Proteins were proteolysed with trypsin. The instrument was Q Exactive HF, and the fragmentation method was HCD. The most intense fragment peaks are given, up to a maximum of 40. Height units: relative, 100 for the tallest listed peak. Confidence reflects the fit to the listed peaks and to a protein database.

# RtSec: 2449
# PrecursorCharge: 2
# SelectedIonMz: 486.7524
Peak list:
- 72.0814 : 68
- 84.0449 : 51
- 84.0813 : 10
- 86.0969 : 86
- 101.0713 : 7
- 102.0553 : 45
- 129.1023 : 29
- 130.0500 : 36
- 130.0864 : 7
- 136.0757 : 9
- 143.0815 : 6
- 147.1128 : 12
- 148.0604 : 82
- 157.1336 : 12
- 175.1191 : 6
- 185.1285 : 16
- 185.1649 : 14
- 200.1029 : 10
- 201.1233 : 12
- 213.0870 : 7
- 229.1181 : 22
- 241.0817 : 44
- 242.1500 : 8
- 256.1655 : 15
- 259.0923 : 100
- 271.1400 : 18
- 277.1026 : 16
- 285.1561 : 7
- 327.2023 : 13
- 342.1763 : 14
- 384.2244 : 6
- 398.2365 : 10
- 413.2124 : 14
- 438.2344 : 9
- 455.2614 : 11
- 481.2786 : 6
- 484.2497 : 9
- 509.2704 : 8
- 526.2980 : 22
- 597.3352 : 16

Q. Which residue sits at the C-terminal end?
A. E, that is, glutamate.

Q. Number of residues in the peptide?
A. Length: 10 residues.

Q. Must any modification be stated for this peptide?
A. None to report.

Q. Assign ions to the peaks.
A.
259.09	y2-18
86.10	imm L/I
148.06	y1
72.08	imm V
84.04	imm E-18
102.06	imm E
130.05	y1-18
229.12	int. VE
526.30	b6
271.14	int. AAQ
597.34	b7
185.13	b2
277.10	y2
256.17	b3
342.18	int. AAAQ
327.20	b4
157.13	a2
201.12	int. VE-28
455.26	b5
200.10	int. AQ
438.23	b5-17
509.27	b6-17
242.15	int. AAV
101.07	imm Q
143.08	int. AA

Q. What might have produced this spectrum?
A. LAAAQAAVEE
Probability correct: 99%

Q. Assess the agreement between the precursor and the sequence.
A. The computed m/z is 486.7535; the error is therefore -2.2 ppm.